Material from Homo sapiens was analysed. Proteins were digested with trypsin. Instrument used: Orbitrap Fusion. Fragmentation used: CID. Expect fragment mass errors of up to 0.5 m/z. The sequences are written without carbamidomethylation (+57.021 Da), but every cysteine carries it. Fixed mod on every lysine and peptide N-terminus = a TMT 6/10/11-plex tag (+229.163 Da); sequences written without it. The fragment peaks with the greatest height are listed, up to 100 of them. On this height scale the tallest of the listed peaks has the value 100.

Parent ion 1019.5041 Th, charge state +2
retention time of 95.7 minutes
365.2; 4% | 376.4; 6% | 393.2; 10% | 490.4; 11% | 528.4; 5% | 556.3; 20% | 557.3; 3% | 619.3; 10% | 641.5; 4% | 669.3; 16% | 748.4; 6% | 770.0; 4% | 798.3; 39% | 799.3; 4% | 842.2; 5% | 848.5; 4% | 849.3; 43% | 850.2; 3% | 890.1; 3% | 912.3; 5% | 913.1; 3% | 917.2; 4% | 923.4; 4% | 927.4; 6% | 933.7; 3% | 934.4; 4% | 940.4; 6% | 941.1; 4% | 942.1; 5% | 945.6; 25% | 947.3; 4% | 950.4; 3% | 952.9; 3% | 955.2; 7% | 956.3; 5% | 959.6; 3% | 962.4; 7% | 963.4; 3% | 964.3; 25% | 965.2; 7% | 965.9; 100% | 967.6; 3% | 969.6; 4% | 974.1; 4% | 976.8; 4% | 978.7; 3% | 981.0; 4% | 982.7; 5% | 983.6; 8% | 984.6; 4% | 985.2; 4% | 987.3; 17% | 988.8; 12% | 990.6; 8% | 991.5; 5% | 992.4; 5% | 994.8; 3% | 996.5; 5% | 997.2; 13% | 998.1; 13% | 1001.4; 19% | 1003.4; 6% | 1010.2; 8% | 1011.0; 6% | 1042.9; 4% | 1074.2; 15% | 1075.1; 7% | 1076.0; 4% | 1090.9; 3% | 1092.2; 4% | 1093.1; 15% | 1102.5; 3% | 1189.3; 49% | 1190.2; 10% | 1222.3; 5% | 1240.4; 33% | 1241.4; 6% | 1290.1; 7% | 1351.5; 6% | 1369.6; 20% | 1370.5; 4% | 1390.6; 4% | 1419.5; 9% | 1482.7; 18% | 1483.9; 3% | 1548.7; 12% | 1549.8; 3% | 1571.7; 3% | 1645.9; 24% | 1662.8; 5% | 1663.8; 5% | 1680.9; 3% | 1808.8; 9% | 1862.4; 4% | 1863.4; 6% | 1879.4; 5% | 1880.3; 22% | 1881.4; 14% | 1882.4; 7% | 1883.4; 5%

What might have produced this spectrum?
YYLEFEDTEENK
Estimated confidence: 99%

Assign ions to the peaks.
m/z 365.2: a1
m/z 376.4: y1
m/z 393.2: b1
m/z 490.4: y2
m/z 528.4: a2
m/z 556.3: b2
m/z 557.3: b2 M+1
m/z 619.3: y3
m/z 669.3: b3
m/z 748.4: y4
m/z 798.3: b4
m/z 799.3: b4 M+1
m/z 849.3: y5
m/z 850.2: y5 M+1
m/z 927.4: b5-18
m/z 945.6: b5
m/z 947.3: y6-17
m/z 964.3: y6
m/z 965.2: y6 M+1
m/z 1189.3: b7
m/z 1190.2: b7 M+1
m/z 1240.4: y8
m/z 1241.4: y8 M+1
m/z 1351.5: y9-18
m/z 1369.6: y9
m/z 1370.5: y9 M+1
m/z 1419.5: b9
m/z 1482.7: y10
m/z 1483.9: y10 M+1
m/z 1548.7: b10
m/z 1549.8: b10 M+1
m/z 1645.9: y11
m/z 1662.8: b11
m/z 1663.8: b11 M+1

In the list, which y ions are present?
y1, y2, y3, y4, y5, y6, y8, y9, y10 and y11.

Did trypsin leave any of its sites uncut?
None were missed.

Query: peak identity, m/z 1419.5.
m/z 1419.5 is b9: the first 9 residues (YYLEFEDTE), charge 1+.